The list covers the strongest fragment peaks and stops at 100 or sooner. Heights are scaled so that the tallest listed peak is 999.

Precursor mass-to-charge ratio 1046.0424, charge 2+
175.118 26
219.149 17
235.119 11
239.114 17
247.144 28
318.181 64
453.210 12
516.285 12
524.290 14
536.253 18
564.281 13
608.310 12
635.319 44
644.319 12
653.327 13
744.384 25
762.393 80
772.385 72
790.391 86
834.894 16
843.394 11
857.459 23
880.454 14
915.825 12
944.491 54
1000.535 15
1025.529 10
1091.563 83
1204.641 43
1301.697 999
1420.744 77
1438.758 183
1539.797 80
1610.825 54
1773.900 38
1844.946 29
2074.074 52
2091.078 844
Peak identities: y1 (175.118); a2 (219.149); internal HP (235.119); internal TH (239.114); b2 (247.144); b3 (318.181); internal FAYA (453.210); y4 (516.285); b6-H2O (635.319); b6 (653.327); a7 (762.393); b7-H2O (772.385); b7 (790.391); y8 (857.459); y9 (944.491); b9 (1000.535); y10 (1091.563); y11 (1204.641); y12 (1301.697); y13-H2O (1420.744); y13 (1438.758); y14 (1539.797); y15 (1610.825); y16 (1773.900); y17 (1844.946); precursor (2091.078)
Peptide call: VFAYATHPIFSGNAVNNLR - 99%
Theoretical neutral mass: 2090.0698 Da | Mass error: +0.2 ppm | Bonds covered: 12 of 18 | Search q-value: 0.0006 | Protein match: Ribose-phosphate pyrophosphokinase (prs, A0A0P8J226) | Residues: 244-262 | Residues whose order the peaks leave open: V1-F2, G12-V15, N16-L18

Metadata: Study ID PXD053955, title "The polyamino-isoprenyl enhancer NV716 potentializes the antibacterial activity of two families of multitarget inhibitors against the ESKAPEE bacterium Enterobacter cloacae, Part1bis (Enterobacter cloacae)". The sample was taken from Enterobacter cloacae. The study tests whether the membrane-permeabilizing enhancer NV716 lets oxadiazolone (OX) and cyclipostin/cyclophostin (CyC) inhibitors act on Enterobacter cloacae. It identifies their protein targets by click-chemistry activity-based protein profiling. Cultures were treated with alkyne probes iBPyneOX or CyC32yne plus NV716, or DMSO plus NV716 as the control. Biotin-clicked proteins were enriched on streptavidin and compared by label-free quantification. The sample: strain: ATCC 23355; material: cell lysate; extract: streptavidin enrichment of click-labelled proteins. Proteins were cut into peptides with trypsin. Note that the instrument was Q Exactive Plus. Peaks come from MaxQuant's processed lists, in which most multiply charged fragments are given as 1+.